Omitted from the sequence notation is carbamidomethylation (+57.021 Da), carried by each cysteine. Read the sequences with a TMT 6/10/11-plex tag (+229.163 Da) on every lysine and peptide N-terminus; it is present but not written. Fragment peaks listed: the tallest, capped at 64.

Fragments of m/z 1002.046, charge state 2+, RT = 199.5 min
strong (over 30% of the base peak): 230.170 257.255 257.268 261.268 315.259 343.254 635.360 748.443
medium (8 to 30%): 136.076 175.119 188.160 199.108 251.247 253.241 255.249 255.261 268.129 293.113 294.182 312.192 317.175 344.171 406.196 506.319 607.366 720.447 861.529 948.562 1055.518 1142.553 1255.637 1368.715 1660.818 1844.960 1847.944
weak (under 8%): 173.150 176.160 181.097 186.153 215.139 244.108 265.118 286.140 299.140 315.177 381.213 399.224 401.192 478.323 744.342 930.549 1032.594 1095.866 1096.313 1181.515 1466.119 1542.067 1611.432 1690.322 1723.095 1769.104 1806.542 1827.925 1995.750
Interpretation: LYELLSPTLYYGWR
Confidence: firm, 99%
Monoisotopic mass: 2002.0767 Da
From protein: Uncharacterized protein (MGAL_10B021952, A0A8B6G8U4)
Measured neutral mass: 2002.077 Da
Ion assignments: {"175.119": "y1", "744.342": "y5", "1055.518": "y8", "1142.553": "y9", "1255.637": "y10", "1368.715": "y11", "1660.818": "y13", "343.254": "b1", "506.319": "b2", "635.360": "b3", "748.443": "b4", "861.529": "b5", "948.562": "b6", "344.171": "y2-17", "401.192": "y3-17", "930.549": "b6-18", "315.259": "a1", "478.323": "a2", "607.366": "a3", "720.447": "a4", "181.097": "internal-PT-18", "199.108": "internal-PT", "215.139": "internal-TL", "244.108": "internal-GW", "265.118": "internal-YE-28", "268.129": "internal-SPT-18", "286.140": "internal-SPT", "293.113": "internal-YE", "294.182": "internal-PTL-18", "312.192": "internal-PTL", "399.224": "internal-LSPT", "406.196": "internal-YEL", "136.076": "imm Y", "230.170": "whole tag"}

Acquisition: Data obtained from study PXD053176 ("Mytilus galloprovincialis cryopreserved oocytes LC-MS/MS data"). organism=Mytilus galloprovincialis. The enzyme used for digestion was trypsin. The mass spectrometer was LTQ Orbitrap Elite.